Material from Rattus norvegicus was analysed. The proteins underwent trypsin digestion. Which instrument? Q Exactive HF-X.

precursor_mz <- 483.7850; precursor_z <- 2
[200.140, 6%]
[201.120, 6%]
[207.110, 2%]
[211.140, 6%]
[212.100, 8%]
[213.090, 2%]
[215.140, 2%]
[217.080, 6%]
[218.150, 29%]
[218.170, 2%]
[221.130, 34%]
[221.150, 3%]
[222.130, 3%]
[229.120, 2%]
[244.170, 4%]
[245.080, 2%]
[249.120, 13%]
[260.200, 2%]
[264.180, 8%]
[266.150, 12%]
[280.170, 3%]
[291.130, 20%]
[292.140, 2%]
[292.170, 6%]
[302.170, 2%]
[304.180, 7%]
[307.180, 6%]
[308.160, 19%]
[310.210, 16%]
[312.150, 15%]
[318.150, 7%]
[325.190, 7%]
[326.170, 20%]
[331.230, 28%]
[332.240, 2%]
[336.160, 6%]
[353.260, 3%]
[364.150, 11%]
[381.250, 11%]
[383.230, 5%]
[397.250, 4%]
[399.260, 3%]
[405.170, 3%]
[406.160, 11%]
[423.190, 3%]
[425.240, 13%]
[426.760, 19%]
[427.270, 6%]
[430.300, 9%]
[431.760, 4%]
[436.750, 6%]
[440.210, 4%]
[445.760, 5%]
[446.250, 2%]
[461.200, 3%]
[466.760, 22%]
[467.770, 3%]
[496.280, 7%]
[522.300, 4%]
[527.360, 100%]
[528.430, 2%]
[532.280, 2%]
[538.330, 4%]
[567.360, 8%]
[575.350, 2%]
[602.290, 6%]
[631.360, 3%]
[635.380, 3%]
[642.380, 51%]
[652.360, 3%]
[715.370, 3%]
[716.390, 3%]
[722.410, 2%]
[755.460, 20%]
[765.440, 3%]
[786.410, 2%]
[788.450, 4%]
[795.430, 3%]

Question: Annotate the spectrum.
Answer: y2 (218.150), y3 (331.230), y4 (430.300), y5 (527.360), y5 2+ (264.180), y6 (642.380), y7 (755.460), y8 2+ (426.760), b2 (212.100), b3 (325.190), b4 (440.210), y2-H2O (200.140), y2-NH3 (201.120), b3-H2O (307.180), b3-NH3 (308.160), b4-NH3 (423.190), PVL internal (310.210), PLD internal (326.170), PVLA internal (381.250), LDPV internal (425.240)

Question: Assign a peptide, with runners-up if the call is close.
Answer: NPLDPVLAK
Certainty: almost certain

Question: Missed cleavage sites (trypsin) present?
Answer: No, none.

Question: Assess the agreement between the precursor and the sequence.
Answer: The error is +0.9 ppm relative to the theoretical m/z of 483.7846.